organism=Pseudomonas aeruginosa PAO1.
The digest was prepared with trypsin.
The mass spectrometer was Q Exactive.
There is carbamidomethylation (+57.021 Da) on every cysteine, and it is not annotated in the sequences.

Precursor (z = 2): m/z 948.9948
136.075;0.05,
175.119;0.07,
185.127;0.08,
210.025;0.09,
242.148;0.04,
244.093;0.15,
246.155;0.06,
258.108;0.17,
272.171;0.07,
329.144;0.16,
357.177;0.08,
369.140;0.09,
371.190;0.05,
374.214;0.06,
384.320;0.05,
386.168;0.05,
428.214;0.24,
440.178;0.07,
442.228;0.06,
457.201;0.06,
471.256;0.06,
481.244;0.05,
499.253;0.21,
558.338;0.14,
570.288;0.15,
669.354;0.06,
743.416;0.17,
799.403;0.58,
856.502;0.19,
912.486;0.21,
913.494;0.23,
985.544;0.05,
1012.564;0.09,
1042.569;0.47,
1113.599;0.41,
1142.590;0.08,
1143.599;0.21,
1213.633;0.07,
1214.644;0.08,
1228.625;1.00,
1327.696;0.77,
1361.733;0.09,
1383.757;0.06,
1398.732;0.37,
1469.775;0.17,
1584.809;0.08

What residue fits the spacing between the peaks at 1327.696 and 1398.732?
The separation is 71.036, consistent with alanine (A) at residue mass 71.037.

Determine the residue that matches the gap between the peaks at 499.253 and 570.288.
Delta = 71.035; match: alanine (A) (residue mass 71.037).

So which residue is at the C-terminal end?
R (arginine).

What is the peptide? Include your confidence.
ALQDAAVDAGELNAALQAR
Match confidence: high

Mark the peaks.
175.12: y1, 246.16: y2, 374.21: y3, 558.34: y5, 743.42: y7, 856.50: y8, 985.54: y9, 1042.57: y10, 1113.60: y11, 1228.63: y12, 1327.70: y13, 1398.73: y14, 1469.78: y15, 1584.81: y16, 185.13: b2, 428.21: b4, 499.25: b5, 570.29: b6, 669.35: b7, 481.24: b5-H2O, 471.26: a5, 242.15: int(LQ), 244.09: int(QD), 258.11: int(DAA), 357.18: int(LQD), 371.19: int(AGEL), 386.17: int(QDAA)